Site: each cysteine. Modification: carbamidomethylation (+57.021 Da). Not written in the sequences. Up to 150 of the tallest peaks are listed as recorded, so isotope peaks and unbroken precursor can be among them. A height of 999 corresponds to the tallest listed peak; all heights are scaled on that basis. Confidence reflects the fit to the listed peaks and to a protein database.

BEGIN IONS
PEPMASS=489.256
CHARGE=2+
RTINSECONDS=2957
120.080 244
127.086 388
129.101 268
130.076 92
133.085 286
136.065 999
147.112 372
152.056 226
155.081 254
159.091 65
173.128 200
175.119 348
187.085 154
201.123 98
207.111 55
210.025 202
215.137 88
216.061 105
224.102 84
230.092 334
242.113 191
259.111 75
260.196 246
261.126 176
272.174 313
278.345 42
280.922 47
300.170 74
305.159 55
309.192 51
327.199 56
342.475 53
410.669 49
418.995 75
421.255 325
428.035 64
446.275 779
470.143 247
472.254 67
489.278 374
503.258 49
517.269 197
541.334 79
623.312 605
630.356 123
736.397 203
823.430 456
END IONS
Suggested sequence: GPSLIPS[Phospho]VK
Probability: 95%
Molecular formula: C41H73N10O15P; Intensity explained: 28%; Cleavages seen: 4 of 8; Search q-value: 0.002; Source protein: Enhancer of polycomb homolog 1 (EPC1, Q9H2F5); Neutral mass: 976.497 Da; Residues the ladder does not order: G1-P2, I5-V8
Interpreted peaks:
- a2, 127.086
- y1-H2O, 129.101
- y1, 147.112
- b2, 155.081
- b3-H2O, 224.102
- b3, 242.113
- y5, 623.312
- y6, 736.397
- y7, 823.430

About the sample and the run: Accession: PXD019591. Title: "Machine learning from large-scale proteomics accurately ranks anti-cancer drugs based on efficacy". Sample species: Homo sapiens. Conditions of this sample: material: cancer cell line. Digestion protease: trypsin. The mass spectrometer used for acquisition was Q Exactive Plus.